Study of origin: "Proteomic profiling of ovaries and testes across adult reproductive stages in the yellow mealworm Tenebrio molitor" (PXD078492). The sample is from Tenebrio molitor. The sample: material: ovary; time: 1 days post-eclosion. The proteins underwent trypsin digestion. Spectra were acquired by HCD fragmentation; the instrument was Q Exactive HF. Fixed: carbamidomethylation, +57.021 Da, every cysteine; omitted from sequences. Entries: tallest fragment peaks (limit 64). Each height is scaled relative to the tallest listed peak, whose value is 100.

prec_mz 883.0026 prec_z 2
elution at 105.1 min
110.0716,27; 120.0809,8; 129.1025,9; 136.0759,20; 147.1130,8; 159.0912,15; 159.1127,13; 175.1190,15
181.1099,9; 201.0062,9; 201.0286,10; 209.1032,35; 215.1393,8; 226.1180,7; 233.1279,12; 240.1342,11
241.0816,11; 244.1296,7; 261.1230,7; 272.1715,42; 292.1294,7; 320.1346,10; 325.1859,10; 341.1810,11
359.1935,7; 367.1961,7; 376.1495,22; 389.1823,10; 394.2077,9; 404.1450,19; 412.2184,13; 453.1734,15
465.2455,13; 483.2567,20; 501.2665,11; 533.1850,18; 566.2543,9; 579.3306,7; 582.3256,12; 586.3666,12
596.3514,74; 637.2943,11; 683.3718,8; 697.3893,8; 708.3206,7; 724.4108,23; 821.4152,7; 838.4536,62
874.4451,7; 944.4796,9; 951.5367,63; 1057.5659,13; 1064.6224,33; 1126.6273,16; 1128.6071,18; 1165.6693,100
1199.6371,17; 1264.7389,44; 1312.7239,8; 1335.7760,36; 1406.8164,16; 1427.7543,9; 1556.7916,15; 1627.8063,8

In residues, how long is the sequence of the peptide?
Peptide length = 17 residues.

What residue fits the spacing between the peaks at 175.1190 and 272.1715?
The step is 97.0525; proline (P) has residue mass 97.0528 and matches it.

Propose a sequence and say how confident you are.
1. GSLTAAVTLLNQPNLPR 0.99

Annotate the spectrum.
175.12,y1
272.17,y2
596.35,y5
724.41,y6
838.45,y7
951.54,y8
1064.62,y9
1165.67,y10
1264.74,y11
1335.78,y12
1406.82,y13
359.19,b4
501.27,b6
579.33,y5-NH3
240.13,b3-H2O
341.18,b4-H2O
412.22,b5-H2O
483.26,b6-H2O
582.33,b7-H2O
683.37,b8-H2O
215.14,int. LT
226.12,int. QP
244.13,int. TAA
325.19,int. PNL

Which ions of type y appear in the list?
y1, y2, y5, y6, y7, y8, y9, y10, y11, y12 and y13.

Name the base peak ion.
The peak at m/z 1165.6693 belongs to y10, i.e. the last 10 residues (TLLNQPNLPR), charge 1+.